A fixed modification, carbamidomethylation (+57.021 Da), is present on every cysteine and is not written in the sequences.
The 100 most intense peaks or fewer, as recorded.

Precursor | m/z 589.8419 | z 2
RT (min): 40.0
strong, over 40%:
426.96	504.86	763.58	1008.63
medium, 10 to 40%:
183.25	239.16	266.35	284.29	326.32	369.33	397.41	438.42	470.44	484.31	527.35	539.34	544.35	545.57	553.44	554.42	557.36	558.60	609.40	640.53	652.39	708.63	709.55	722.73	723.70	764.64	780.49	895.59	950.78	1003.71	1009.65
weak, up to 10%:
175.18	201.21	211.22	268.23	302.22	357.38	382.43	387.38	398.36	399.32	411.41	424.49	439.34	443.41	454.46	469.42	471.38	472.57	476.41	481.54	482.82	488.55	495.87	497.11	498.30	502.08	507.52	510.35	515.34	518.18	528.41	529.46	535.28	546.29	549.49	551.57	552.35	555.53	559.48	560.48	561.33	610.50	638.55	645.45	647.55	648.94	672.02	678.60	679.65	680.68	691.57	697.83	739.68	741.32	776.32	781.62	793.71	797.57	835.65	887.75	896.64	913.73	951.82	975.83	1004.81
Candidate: AVLDQITGDLK(+6) (confidence 99%)
Modified residues: a heavy SILAC label on K11
Formula: C45[13C]6H89N13O18
Calculated monoisotopic mass: 1177.6650 Da
Precursor error: +3.6 ppm
Share of listed intensity explained: 28%
Species: Saccharomyces cerevisiae
Neutral mass: 1177.669 Da
Residues the ladder does not order: G8-D9, L10-K11
Peak annotations: {"266.35": "y(2)", "284.29": "b(3)", "399.32": "b(4)", "438.42": "y(4)", "439.34": "y(4) iso1", "504.86": "y(9)²⁺", "510.35": "b(5)-NH3", "527.35": "b(5)", "539.34": "y(5)", "554.42": "y(10)²⁺", "640.53": "b(6)", "652.39": "y(6)", "741.32": "b(7)", "780.49": "y(7) or b(8)-H2O", "895.59": "y(8)", "1008.63": "y(9)", "1009.65": "y(9) iso1"}

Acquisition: Source species: Saccharomyces cerevisiae. The sample: material: cells; medium: synthetic complete medium (SILAC light/heavy); time: early logarithmic phase. Protease for the digest: trypsin. The peptide ions were fragmented by CID; the mass spectrometer was LTQ Orbitrap Velos. Fragment masses are of low resolution, good to about 0.5 m/z.